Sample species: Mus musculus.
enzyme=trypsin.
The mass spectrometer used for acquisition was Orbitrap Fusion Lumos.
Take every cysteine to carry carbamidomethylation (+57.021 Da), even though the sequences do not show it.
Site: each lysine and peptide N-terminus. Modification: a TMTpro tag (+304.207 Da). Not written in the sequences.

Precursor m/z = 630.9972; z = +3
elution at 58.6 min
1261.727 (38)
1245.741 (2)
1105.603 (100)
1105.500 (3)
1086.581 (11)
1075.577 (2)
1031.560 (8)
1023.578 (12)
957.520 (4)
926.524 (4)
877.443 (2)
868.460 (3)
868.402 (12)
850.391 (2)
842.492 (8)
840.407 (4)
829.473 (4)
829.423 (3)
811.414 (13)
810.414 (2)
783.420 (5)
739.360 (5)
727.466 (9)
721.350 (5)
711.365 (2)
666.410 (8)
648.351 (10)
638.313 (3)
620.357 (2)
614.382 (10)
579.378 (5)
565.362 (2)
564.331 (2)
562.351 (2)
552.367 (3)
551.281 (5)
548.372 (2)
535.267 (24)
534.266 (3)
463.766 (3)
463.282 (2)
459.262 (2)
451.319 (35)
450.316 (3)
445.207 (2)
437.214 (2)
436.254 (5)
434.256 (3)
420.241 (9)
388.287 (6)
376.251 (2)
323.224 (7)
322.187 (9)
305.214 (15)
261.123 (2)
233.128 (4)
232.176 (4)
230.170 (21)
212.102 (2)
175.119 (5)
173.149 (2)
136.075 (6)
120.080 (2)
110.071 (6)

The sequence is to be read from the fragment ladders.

Precursor record: m/z 630.9972 | charge 3+ | neutral mass 1889.970 Da.

y series, reading in from the C-terminus, initial value water plus a proton (19.018):
y1 451.319: +432.301 = K(+304.21)
y2 579.378: +128.059 = Q
y3 666.410: +87.032 = S
y4 829.473: +163.063 = Y
y5 926.524: +97.051 = P
y6 1023.578: +97.054 = P
Taking the last y ion from MH+ leaves 867.40 = an unresolved gap

b series from the N-terminal end, starting value H+ (1.007):
b1 436.254: +435.247 = M with the terminal +304.21
b2 551.281: +115.027 = D
b3 638.313: +87.032 = S
b4 739.360: +101.047 = T
b5 868.402: +129.042 = E

matched_peptide = MDSTEPPYSQK; calculated_mass = 1889.969 Da.

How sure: confident
Annotated peaks:
451.32 → y1
579.38 → y2
666.41 → y3
829.47 → y4
926.52 → y5
463.77 → y5++
1023.58 → y6
436.25 → b1
551.28 → b2
638.31 → b3
739.36 → b4
868.40 → b5
562.35 → y2-NH3
721.35 → b4-H2O
850.39 → b5-H2O
711.37 → a4
840.41 → a5
445.21 → PPYS internal
136.08 → immonium Y
305.21 → tag ion